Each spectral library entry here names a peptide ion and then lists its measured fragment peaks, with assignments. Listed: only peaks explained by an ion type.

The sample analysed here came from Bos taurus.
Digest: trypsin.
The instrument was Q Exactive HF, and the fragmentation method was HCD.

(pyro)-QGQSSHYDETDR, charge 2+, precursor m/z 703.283
110.071/34 <imm. H>,112.086/3 <imm. R-NH3>,158.091/5 <y1-NH3>,169.060/5 <b2>,175.119/62 <y1>,186.088/4 <internal GQ>,197.103/3 <internal SH-CO>,217.082/2 <internal TD>,225.097/8 <internal SH>,269.123/5 <a3>,
273.121/3 <y2-NH3>,290.144/5 <y2>,297.120/45 <b3>,366.136/6 <b4-H2O>,374.165/3 <y3-NH3>,384.149/9 <b4>,391.193/19 <y3>,435.157/7 <b8-NH3++>,453.169/4 <b5-H2O>,468.195/46 <y7++>,
502.701/3 <y8-H2O++>,511.707/15 <y8++>,520.234/35 <y4>,546.223/4 <y9-H2O++>,555.228/11 <y9++>,580.245/25 <a6>,590.229/17 <b6-H2O>,608.241/27 <b6>,610.743/7 <y10-NH3++>,618.240/3 <y5-NH3>,
635.261/52 <y5>,694.274/20 <precursor-H2O++>,694.770/21 <precursor-NH3++>,743.304/7 <a7>,771.303/10 <b7>,780.311/3 <y6-H2O>,781.293/2 <y6-NH3>,798.324/100 <y6>,886.328/17 <b8>,935.381/45 <y7>,
1004.395/4 <y8-H2O>,1015.366/8 <b9>,1022.419/25 <y8>,1109.445/13 <y9>,1214.423/2 <b11-NH3>,1231.439/12 <b11>
Probability: 0.99